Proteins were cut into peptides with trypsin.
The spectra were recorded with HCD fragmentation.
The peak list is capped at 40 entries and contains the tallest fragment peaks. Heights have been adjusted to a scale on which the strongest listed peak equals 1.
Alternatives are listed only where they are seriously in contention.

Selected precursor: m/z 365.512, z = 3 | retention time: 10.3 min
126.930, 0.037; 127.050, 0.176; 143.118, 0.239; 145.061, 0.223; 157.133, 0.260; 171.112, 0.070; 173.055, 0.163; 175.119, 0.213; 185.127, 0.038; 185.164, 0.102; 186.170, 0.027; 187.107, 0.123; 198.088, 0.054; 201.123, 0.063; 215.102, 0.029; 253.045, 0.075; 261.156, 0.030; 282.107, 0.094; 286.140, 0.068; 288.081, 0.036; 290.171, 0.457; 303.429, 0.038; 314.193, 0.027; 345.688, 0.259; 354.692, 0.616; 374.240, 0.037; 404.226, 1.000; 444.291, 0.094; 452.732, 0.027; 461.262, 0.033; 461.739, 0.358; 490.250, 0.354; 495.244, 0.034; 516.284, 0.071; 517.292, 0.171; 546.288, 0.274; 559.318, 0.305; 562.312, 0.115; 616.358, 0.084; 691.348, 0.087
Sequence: DGDVETFRR
Posterior probability: 99%
Molecular formula: C45H71N15O17
Explained intensity: 63%
Neutral mass: 1093.514 Da
Order not fixed by the main ion series: T6-R8
Interpreted peaks: y6++ 404.23, y5++ 354.69, y4++ 290.17, y7++ 461.74, y8++ 490.25, y5-H2O++ 345.69, a2 145.06, y1 175.12, b2 173.06, int DV-CO 187.11, y4-NH3 562.31, y5-NH3 691.35, b3 288.08, y3-NH3 461.26, int DV 215.10, y2-NH3 314.19, y7-H2O++ 452.73